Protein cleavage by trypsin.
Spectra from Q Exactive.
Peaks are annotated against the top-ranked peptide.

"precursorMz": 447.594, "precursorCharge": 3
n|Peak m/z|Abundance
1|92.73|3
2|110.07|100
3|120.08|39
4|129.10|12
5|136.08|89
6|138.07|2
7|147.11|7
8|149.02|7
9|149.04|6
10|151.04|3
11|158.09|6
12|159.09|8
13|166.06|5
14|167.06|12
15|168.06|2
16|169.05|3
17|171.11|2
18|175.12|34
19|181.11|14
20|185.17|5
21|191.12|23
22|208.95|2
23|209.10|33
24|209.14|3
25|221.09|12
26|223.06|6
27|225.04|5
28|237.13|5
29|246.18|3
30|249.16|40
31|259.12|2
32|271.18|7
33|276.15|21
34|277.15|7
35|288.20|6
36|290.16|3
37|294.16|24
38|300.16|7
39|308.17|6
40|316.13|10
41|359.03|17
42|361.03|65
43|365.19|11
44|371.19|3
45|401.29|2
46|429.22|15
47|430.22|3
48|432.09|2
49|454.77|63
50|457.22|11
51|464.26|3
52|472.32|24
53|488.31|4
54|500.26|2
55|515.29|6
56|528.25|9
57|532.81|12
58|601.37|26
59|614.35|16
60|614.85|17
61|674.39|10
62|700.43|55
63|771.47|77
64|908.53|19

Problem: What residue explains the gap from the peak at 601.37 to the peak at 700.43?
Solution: Difference 99.06, in line with valine (V) (residue mass 99.07).

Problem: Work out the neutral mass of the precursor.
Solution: 1339.760 Da; that is (m/z − 1.00728) times 3.

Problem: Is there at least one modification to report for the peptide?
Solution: No, none to report.

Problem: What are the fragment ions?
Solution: 175.12 (y1); 288.20 (y2); 401.29 (y3); 472.32 (y4); 601.37 (y5); 700.43 (y6); 771.47 (y7); 908.53 (y8); 454.77 (y8^2); 532.81 (y10^2); 614.35 (y11^2); 277.15 (b2); 158.09 (y1-17); 271.18 (y2-17); 249.16 (a2); 171.11 (int(AV)); 181.11 (int(HA-28)); 209.10 (int(HA)); 209.14 (int(VH-28)); 221.09 (int(YG)); 237.13 (int(VH)); 294.16 (int(GVH)); 300.16 (int(AVE)); 308.17 (int(VHA)); 365.19 (int(GVHA)); 371.19 (int(AVEA)); 457.22 (int(YGVH)); 110.07 (H immonium); 136.08 (Y immonium); 614.85 (y11^2 M+1)

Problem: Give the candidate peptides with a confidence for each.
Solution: IYGVHAVEALLR 99%

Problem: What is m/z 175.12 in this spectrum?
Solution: The ion y1 accounts for m/z 175.12: the last residue (R), charge 1+.

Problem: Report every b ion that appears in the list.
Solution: b2.